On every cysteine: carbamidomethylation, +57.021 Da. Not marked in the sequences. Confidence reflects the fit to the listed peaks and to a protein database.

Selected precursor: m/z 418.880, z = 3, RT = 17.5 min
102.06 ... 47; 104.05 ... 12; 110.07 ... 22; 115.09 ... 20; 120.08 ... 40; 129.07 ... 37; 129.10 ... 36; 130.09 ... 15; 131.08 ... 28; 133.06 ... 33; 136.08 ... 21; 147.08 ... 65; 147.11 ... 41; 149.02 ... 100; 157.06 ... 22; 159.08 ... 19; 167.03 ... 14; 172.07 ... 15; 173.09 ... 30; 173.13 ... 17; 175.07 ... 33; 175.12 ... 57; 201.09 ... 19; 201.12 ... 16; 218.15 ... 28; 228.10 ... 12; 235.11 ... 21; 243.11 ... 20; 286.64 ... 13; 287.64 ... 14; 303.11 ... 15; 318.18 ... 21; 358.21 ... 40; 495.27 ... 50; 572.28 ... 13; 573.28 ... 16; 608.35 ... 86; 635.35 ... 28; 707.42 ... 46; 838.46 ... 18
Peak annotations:
147.11  y1
358.21  y4
495.27  y5
608.35  y6
707.42  y7
838.46  y8
175.07  b2
129.10  y1-18
130.09  y1-17
157.06  b2-18
228.10  b3-18
147.08  a2
243.11  AGN internal
303.11  GNM internal
104.05  Imm-M
110.07  Imm-H
Putative peptide: SSAGNMVIHGGPK
Probability: 0.99
Could also be: -
Monoisotopic mass: 1253.6187 Da | Bonds covered: 7 of 12 | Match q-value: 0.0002 | Source protein: ESX-3 secretion system protein EccC3 (eccC3, P9WNA9)

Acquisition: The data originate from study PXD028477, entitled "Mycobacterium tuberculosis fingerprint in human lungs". Species in the dataset: Homo sapiens and Mycobacterium tuberculosis H37Rv. Experimental condition: material: exhaled breath condensate; extract: total protein, trypsin digest. Enzyme: trypsin. Mass spectrometer used: Q Exactive HF-X.